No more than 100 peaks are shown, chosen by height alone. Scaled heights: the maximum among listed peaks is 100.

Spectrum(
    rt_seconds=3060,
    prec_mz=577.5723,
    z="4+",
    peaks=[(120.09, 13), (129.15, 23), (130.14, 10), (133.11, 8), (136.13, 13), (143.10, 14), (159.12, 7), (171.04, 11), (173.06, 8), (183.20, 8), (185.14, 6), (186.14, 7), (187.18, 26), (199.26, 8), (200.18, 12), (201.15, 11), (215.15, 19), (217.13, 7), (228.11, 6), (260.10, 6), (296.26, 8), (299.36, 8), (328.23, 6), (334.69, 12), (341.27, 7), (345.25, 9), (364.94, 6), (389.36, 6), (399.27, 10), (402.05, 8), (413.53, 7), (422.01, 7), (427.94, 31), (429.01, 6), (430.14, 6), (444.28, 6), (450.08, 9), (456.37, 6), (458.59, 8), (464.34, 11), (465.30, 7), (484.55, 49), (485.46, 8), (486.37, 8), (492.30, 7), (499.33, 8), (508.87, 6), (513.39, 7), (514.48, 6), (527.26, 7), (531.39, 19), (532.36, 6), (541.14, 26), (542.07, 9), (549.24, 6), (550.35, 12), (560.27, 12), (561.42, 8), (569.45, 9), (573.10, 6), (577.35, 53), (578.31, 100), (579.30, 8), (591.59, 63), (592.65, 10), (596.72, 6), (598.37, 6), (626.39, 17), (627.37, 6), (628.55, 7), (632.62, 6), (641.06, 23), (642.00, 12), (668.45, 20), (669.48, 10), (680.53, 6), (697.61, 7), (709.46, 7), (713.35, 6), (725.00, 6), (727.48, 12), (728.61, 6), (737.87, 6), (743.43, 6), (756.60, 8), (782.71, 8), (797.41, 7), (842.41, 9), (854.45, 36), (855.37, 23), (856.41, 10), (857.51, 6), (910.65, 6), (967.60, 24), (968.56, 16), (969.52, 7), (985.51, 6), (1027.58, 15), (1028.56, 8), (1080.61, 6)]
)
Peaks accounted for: {"215.15": "y2-NH3", "328.23": "y3-NH3", "345.25": "y3", "427.94": "y12^3+ or y8^2+", "444.28": "y4", "484.55": "y9^2+", "531.39": "y5", "532.36": "y5 isotope", "541.14": "y10^2+", "591.59": "y11^2+", "626.39": "b6", "627.37": "b6 isotope", "641.06": "y12^2+", "668.45": "y6", "669.48": "y6 isotope", "709.46": "b7-H2O", "727.48": "b7 or b14^2+", "797.41": "y7", "842.41": "b8", "854.45": "y8", "855.37": "y8 isotope", "967.60": "y9", "968.56": "y9 isotope", "1027.58": "b10", "1028.56": "b10 isotope", "1080.61": "y10"}
Leading candidate: VAKVDITDGQVTLLGEHSVIGR
Match confidence: 99%
Modifications: none
Chemical formula: C100H171N29O33
Theoretical neutral mass: 2306.2594 Da
Precursor mass error: +0.3 ppm
Matched intensity: 38%
Observed mass: 2306.260 Da
Order not fixed by the main ion series: V1-I6, T7-D8, G9-Q10, I20-R22

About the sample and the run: Origin (species): Exaiptasia diaphana. Experimental condition: material: host tissue fraction (symbionts removed). Digestion: trypsin. Which instrument and fragmentation? Orbitrap Fusion Lumos and HCD. Fragment m/z values are accurate only to about 0.5.